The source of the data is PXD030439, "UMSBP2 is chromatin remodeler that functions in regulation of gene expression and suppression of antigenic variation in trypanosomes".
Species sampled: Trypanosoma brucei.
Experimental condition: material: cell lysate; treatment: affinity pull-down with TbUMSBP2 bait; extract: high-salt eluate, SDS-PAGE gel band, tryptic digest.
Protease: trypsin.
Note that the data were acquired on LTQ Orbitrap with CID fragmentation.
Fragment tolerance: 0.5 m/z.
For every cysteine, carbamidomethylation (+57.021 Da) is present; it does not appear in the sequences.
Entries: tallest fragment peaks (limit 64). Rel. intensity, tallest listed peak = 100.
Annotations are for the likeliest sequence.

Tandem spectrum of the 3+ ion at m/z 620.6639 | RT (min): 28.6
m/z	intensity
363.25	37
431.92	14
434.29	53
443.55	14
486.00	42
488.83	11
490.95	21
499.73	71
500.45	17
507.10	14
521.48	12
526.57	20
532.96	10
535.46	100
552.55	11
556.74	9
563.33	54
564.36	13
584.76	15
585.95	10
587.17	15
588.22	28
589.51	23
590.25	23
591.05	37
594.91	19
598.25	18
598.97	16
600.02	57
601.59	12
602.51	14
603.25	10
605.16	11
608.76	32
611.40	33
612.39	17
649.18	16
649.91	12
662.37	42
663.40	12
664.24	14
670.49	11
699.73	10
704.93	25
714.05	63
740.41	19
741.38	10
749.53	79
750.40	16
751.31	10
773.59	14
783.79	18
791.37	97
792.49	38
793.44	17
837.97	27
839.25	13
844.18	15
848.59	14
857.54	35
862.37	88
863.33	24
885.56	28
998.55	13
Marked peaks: y3 +SEK at 363.25; y4 +A at 434.29; y5 +E at 563.33; y6 +V at 662.37; y7 +E at 791.37; y8 +A at 862.37; y8²⁺ at 431.92; y10²⁺ +QL at 552.55; b6 at 670.49; b8 +SQ at 885.56; b8²⁺ at 443.55; b9 +L at 998.55; b9²⁺ at 499.73; b10²⁺ +A at 535.46; b11²⁺ +E at 600.02; b13²⁺ +VE at 714.05; b14²⁺ +A at 749.53; b16²⁺ +SE at 857.54; b11-H2O²⁺ at 591.05; b7-NH3 or b14-H2O²⁺ at 740.41; y5 iso1 at 564.36; y6 iso1 at 663.40; y7 iso1 at 792.49; y8 iso1 at 863.33
Interpretation: VRVESVSQLAEVEASEK (0.99)
Formula: C78H134N22O30 | Theoretical neutral mass: 1858.9636 Da | Share of listed intensity explained: 60% | Bonds covered: 10 of 16 | Precursor neutral mass: 1858.970 Da | Order not shown by the fragments: V1-V6, S15-E16